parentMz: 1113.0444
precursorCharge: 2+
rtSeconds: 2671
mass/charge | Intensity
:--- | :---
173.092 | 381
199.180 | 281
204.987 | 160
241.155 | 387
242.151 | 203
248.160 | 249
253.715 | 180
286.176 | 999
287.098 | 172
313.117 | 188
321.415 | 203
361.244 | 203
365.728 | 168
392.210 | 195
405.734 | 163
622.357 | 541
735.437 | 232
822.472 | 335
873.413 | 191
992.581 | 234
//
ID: TALLQC(cam)DDNSDGISIFNLTK (probable, 90%)
Mods: carbamidomethylation on C6; Molecular formula: C94H153N25O35S; Calculated monoisotopic mass: 2224.0682 Da; Matched intensity: 60%; Bond coverage: 8 of 19; Protein: T9SS type B sorting domain-containing protein (Fjoh_4934, A5FA40); Position in protein: 363-382; Taxon: Flavobacterium johnsoniae; Neutral mass: 2224.074 Da; Stretches of unproven order: T1-A2, L4-D11, G12-I13, F16-N17, T19-K20
Ions assigned:
y2 248.160
y3 361.244
y5 622.357
y6 735.437
y7 822.472
y9 992.581
b2 173.092
b3 286.176
internal LQ 242.151

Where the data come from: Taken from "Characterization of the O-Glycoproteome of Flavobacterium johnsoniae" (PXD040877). organism=Flavobacterium johnsoniae UW101. Experimental condition: strain: UW101; extract: SDS-PAGE gel bands, trypsin digest. Digestion was done with trypsin. Instrument | Orbitrap Fusion Lumos.